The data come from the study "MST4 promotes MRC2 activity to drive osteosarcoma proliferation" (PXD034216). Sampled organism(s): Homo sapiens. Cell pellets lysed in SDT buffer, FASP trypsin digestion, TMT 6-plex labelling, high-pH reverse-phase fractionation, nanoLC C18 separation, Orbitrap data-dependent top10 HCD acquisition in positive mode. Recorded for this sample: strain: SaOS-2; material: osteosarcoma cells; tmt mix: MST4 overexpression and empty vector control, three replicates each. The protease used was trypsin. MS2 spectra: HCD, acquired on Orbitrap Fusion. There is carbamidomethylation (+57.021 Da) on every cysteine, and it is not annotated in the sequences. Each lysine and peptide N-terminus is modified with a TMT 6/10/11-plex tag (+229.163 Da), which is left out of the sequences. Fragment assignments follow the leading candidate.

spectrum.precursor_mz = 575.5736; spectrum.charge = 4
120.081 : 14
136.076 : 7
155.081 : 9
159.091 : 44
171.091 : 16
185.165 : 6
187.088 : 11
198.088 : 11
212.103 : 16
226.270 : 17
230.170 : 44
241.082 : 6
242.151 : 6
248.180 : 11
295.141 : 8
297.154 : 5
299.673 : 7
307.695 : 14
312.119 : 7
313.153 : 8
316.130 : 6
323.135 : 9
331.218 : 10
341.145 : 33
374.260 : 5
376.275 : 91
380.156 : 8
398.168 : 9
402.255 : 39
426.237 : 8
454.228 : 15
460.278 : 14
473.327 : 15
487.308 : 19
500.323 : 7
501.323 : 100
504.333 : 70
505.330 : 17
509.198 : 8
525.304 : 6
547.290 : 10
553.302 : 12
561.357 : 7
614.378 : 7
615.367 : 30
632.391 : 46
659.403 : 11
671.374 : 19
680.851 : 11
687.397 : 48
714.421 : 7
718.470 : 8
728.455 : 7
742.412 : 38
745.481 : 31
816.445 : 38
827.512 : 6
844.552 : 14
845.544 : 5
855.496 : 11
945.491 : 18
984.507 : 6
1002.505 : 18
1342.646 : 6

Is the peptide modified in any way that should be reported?
Nope.

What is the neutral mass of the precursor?
Neutral mass = 4 × (m/z − 1.00728) = 2298.265 Da.

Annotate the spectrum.
GP internal at 155.081 | Imm-W at 159.091 | GPG internal at 212.103 | whole tag at 230.170 | IQ internal at 242.151 | WE internal at 316.130 | b1 at 331.218 | EGPG internal at 341.145 | a2 at 374.260 | y1 at 376.275 | b2 at 402.255 | PGGEL internal at 454.228 | a3 at 473.327 | y2-NH3 at 487.308 | b3 at 501.323 | y2 at 504.333 | y3-H2O at 614.378 | y3-NH3 at 615.367 | y3 at 632.391 | a4 at 659.403 | b4 at 687.397 | y4-NH3 at 728.455 | y12 2+ at 742.412 | y4 at 745.481 | b5 at 816.445 | y5-NH3 at 827.512 | y5 at 844.552 | b6 at 945.491 | b7-H2O at 984.507 | b7 at 1002.505 | b11 at 1342.646

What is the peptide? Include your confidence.
TAVWEEGPGGELVIQQK
Probability: 0.99
Competing matches: none in contention

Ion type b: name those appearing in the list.
b1, b2, b3, b4, b5, b6, b7 and b11.